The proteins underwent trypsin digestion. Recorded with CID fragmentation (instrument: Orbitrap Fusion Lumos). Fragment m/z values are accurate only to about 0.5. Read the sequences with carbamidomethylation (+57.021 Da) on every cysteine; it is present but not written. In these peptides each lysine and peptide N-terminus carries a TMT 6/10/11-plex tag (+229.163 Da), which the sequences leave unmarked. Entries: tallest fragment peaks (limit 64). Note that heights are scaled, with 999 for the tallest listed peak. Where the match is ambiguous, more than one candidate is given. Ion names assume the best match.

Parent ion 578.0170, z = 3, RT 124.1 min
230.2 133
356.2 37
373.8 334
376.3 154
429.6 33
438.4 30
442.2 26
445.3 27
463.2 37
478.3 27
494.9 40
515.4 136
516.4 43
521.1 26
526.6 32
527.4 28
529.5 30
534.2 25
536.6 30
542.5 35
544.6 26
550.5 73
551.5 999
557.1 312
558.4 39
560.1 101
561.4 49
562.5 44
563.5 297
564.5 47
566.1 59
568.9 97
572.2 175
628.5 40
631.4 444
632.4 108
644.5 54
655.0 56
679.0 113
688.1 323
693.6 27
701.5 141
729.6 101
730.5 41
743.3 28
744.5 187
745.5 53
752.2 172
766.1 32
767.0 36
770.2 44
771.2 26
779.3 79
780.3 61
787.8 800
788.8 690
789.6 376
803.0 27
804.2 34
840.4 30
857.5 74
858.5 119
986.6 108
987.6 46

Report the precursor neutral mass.
In daltons, 1731.029, from (m/z − 1.00728) × 3.

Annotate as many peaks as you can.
{"y1 +K": 376.3, "y4^2 +TLR": 373.8, "y5^2 +E": 438.4, "y6^2 +I": 494.9, "y7^2 +I": 551.5, "y9^2 +AD": 644.5, "y10^2 +N": 701.5, "b2 +TN": 445.3, "b4 +AD": 631.4, "b5 +I": 744.5, "b6 +I": 857.5, "b7 +E": 986.6, "b10^2 +TLR": 679.0, "y2-17": 515.4, "y3-17": 628.5, "y4-17": 729.6, "y5-17": 858.5, "parent-18^3": 572.2, "b4 isotope": 632.4, "y4-17 isotope": 730.5, "b5 isotope": 745.5, "b7 isotope": 987.6}

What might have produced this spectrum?
  TNADIIETLRK: 0.99

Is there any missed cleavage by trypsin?
After R10; 1 in total.

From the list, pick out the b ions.
b2, b4, b5, b6, b7 and b10.